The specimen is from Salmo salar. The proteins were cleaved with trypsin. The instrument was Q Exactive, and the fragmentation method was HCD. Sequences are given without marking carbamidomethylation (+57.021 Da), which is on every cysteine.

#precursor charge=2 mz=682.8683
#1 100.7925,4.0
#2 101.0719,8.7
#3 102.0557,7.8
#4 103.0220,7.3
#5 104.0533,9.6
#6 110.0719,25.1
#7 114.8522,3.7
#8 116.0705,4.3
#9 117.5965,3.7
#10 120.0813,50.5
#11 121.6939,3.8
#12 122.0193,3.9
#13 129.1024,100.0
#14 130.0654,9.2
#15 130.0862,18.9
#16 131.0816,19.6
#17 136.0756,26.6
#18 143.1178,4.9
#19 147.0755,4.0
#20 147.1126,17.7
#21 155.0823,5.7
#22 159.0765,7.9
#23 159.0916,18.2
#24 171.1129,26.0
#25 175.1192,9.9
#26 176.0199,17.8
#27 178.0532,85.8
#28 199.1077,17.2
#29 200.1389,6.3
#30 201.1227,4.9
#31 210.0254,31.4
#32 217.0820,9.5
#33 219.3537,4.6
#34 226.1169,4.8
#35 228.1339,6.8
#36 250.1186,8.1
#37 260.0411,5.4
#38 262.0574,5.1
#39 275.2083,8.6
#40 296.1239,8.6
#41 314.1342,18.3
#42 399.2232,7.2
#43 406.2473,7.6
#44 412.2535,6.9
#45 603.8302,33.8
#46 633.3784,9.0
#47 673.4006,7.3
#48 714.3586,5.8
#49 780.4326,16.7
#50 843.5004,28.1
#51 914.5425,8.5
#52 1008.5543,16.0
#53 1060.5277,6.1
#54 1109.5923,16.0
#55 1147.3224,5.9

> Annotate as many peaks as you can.
y_1 at 147.1126 | y_2 at 275.2083 | y_3 at 406.2473 | y_5 at 633.3784 | y_8 at 1008.5543 | y_9 at 1109.5923 | y_10²⁺ at 603.8302 | b_2 at 159.0765 | y_1-H2O at 129.1024 | y_1-NH3 at 130.0862 | a_2 at 131.0816 | a_3 at 228.1339 | PTD-H2O internal at 296.1239 | PTD internal at 314.1342 | immonium M at 104.0533 | immonium F at 120.0813

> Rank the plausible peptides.
SAPTDLFNIMKK
Confidence: 0.99

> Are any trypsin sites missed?
1, on the C-terminal side of K11.